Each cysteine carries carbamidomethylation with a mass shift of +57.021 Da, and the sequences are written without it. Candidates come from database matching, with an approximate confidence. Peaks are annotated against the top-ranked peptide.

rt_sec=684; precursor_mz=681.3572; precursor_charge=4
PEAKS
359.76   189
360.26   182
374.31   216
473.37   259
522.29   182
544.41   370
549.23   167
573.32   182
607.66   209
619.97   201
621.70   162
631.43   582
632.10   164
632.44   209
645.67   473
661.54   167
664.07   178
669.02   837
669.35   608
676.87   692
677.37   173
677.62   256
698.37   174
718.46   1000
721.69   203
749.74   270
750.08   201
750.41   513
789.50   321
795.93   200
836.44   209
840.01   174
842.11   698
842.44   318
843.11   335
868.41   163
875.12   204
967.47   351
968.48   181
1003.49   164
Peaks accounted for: y3 +KVK at 374.31, y4 +V at 473.37, y5 +A at 544.41, y6 +S at 631.43, y7 +S at 718.46, y7(2+) at 359.76, y8 +A at 789.50, y20(3+) at 750.08, y22(3+) +NY at 842.11, b5 at 573.32, b16(2+) at 967.47, b16(3+) at 645.67, b17(3+) +A at 669.35, b18(3+) +S at 698.37, parent-18(4+) at 676.87
Putative peptide: VVNYPKDNKRKMDETDASSAVKVK (prob. 0.90)
Theoretical neutral mass: 2721.4120 Da; Precursor error: -4.5 ppm; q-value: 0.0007; Protein's organism: Homo sapiens; Observed mass: 2721.400 Da; Order taken from the database: N3-Y4, K6-D16, K22-K24

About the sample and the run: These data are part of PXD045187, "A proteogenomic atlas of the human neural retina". Sample origin: Homo sapiens. Retina homogenised, reduced/alkylated, in-solution digestion with trypsin, chymotrypsin or LysC+AspN; Evosep One C18 (30 samples/day), timsTOF Pro 2, positive mode dda-PASEF. The sample: material: neural retina; clinical group: healthy (no visual impairment). Digestion: chymotrypsin. Spectra were acquired on timsTOF Pro 2. The fragment scans are low resolution (about ±0.5 m/z).